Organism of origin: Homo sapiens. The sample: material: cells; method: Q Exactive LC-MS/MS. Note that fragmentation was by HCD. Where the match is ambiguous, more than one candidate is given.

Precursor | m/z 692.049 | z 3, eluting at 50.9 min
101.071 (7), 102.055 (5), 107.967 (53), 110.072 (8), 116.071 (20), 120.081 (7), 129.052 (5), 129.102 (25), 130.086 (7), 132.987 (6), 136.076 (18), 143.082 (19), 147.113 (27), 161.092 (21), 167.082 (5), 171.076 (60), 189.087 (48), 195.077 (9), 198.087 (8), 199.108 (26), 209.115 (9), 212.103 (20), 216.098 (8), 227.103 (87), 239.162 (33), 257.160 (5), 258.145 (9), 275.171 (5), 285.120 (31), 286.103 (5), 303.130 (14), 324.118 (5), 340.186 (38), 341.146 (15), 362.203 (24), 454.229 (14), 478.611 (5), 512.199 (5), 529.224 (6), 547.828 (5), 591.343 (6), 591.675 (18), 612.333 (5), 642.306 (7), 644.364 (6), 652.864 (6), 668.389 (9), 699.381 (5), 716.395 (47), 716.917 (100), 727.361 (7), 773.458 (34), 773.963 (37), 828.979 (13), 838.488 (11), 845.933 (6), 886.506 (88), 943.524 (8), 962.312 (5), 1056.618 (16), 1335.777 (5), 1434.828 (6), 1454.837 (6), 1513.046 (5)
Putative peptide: STNPELPPRLGPVPSGLSQK
Posterior probability: 0.90
Molecular formula: C91H152N26O29 | Bond coverage: 9 of 19 | Source protein: Probable fibrosin-1 (FBRS, Q9HAH7) | Protein's organism: Homo sapiens | Observed mass: 2073.125 Da | Order not fixed by the main ion series: S1-T2, P4-E5, P8-V13, P14-L17
Fragment assignments:
101.071 imm. Q
102.055 imm. E
129.102 y_1-H2O
130.086 y_1-NH3
147.113 y_1
161.092 a_2
171.076 b_2-H2O
189.087 b_2
198.087 internal-TN-H2O
199.108 internal-PE-CO
212.103 internal-NP
216.098 internal-TN
227.103 internal-PE
257.160 y_2-H2O
258.145 y_2-NH3
275.171 y_2
285.120 b_3-H2O
286.103 b_3-NH3
303.130 b_3
340.186 internal-PEL
341.146 internal-NPE
362.203 y_3
454.229 internal-NPEL
512.199 b_5-NH3
529.224 b_5
591.343 y_17^3
642.306 b_6
668.389 y_13^2
716.395 y_7
716.917 y_14^2
773.458 y_15^2
773.963 y_15^2 13C
828.979 y_16-H2O^2
886.506 y_17^2
943.524 y_18^2
1335.777 y_13